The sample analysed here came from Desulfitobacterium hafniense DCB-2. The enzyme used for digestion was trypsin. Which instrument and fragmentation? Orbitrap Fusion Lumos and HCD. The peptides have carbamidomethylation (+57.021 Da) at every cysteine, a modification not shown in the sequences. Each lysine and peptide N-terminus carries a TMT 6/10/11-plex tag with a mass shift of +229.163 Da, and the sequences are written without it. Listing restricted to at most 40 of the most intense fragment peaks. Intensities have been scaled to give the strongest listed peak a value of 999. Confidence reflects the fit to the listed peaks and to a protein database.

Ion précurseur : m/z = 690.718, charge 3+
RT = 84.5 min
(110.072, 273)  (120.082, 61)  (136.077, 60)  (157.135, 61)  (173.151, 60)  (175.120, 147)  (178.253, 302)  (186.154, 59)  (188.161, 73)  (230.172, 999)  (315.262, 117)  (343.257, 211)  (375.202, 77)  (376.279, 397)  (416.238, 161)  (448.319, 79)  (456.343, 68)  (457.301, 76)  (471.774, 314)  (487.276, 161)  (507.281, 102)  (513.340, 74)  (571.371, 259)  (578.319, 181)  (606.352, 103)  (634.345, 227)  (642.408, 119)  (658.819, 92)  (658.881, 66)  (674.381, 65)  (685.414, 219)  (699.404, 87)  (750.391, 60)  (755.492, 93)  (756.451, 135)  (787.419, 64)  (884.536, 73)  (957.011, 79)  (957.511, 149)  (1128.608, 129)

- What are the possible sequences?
  LLDALEEDSRGEHK, near certain, 99%

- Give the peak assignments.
  376.279 y1 +K, 513.340 y2 +H, 699.404 y4 +GE, 471.774 y6++ +SR, 750.391 y11++, 343.257 b1 +L, 456.343 b2 +L, 571.371 b3 +D, 642.408 b4 +A, 755.492 b5 +L, 884.536 b6 +E, 1128.608 b8 +ED, 315.262 a1, 110.072 H immonium, 230.172 cleaved tag

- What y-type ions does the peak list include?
  y1, y2, y4, y6 and y11.